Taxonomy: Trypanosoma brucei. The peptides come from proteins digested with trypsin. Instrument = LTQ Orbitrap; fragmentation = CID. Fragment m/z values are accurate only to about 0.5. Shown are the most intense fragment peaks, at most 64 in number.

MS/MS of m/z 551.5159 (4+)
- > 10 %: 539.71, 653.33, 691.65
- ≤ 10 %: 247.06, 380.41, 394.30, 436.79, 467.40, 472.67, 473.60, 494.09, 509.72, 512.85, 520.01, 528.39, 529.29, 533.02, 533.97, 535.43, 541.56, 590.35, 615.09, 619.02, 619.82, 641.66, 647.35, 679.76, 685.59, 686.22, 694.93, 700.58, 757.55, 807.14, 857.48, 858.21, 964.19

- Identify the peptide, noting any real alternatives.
  MDDKTVNYGQERYDEIVK (99%)

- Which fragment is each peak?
  619.02 y10²⁺; 700.58 y11²⁺ +Y; 757.55 y12²⁺ +N; 857.48 y14²⁺ +TV; 615.09 y15³⁺ +K; 691.65 y17³⁺ +DD; 653.33 y16³⁺ or b16³⁺